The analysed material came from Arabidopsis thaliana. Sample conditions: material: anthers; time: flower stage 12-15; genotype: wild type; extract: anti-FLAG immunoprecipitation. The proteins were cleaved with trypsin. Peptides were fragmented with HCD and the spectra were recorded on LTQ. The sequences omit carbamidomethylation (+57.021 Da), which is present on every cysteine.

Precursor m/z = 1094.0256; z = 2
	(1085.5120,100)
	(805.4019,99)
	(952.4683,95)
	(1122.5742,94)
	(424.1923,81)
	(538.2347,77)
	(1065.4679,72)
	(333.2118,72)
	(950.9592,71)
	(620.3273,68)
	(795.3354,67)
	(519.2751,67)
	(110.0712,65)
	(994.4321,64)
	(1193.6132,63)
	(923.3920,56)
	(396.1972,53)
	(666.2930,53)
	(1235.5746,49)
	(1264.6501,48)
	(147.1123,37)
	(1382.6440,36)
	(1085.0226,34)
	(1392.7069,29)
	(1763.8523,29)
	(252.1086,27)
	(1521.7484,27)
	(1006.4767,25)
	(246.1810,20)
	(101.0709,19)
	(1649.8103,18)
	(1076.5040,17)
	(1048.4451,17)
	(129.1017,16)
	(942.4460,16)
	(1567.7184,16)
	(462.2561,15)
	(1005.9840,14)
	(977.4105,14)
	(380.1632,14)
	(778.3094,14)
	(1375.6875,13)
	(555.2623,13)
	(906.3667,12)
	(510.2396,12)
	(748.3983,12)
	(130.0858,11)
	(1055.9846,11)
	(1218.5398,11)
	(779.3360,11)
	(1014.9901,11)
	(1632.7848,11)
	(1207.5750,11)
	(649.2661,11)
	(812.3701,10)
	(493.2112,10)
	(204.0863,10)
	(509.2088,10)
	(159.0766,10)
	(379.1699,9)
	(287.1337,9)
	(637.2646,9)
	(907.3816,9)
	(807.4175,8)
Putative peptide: SAQHNQEQAAGLFGQTGESVK (99%)
Modifications: none
Calculated monoisotopic mass: 2186.0352 Da
Share of listed intensity explained: 93%
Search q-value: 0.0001
Stretches of unproven order: S1-A2, G11-L12, G14-Q15
Fragment annotation:
101.0709: imm Q
110.0712: imm H
129.1017: y1-H2O
130.0858: y1-NH3
147.1123: y1
159.0766: b2
246.1810: y2
252.1086: internal HN
287.1337: b3
333.2118: y3
396.1972: a4
424.1923: b4
462.2561: y4
509.2088: internal HNQE
510.2396: a5
519.2751: y5
538.2347: b5
620.3273: y6
649.2661: b6-NH3
666.2930: b6
778.3094: b7-NH3
795.3354: b7
805.4019: y8
906.3667: b8-NH3
923.3920: b8
942.4460: y18-NH3²⁺
950.9592: y18²⁺
952.4683: y9
977.4105: b9-NH3
994.4321: b9
1005.9840: y19-H2O²⁺
1006.4767: y19-NH3²⁺
1014.9901: y19²⁺
1048.4451: b10-NH3
1065.4679: b10
1085.0226: precursor-H2O²⁺
1085.5120: precursor-NH3²⁺
1122.5742: y11
1193.6132: y12
1207.5750: a12
1218.5398: b12-NH3
1235.5746: b12
1264.6501: y13
1375.6875: y14-NH3
1382.6440: b13
1392.7069: y14
1521.7484: y15
1567.7184: b15
1632.7848: y16-NH3
1649.8103: y16
1763.8523: y17